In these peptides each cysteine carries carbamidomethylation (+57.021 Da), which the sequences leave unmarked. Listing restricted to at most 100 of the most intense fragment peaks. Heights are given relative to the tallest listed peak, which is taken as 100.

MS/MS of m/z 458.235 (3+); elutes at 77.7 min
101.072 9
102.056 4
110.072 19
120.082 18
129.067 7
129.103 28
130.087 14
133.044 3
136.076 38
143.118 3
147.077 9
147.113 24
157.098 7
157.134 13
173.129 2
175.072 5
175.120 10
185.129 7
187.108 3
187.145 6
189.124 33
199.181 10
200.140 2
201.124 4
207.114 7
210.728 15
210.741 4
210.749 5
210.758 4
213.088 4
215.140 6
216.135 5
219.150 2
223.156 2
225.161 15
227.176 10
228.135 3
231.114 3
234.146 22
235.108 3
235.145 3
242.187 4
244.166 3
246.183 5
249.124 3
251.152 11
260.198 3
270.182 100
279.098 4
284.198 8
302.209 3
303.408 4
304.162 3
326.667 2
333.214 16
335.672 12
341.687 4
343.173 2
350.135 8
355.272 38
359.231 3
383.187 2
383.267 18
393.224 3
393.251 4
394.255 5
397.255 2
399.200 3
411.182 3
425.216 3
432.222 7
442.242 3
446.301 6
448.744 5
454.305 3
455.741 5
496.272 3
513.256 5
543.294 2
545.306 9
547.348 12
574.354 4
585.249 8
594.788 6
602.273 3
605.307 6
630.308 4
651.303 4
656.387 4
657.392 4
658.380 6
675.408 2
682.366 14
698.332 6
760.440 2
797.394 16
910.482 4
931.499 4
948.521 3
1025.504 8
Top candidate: IAYDIDHIQER (0.99)
Formula: C60H93N17O20 | Neutral mass: 1371.683 Da | Peptide ends: one end was not made by the enzyme | Residues whose order the peaks leave open: none
Marked peaks: imm. Y = 136.076; imm. H = 110.072; y6 = 797.394; y5 = 682.366; a2 = 157.134; y1 = 175.120; y4 = 545.306; imm. Q = 101.072; int. AYD = 350.135; y8 = 1025.504; y3 = 432.222; b2 = 185.129; y9²⁺ = 594.788; y7²⁺ = 455.741; y8²⁺ = 513.256; imm. E = 102.056; y5²⁺ = 341.687; y7 = 910.482; y10²⁺ = 630.308; y6²⁺ = 399.200; y2 = 304.162

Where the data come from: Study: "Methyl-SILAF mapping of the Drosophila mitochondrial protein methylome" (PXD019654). The sample analysed here came from Drosophila melanogaster. Protein cleavage by trypsin. Note that fragmentation was by HCD.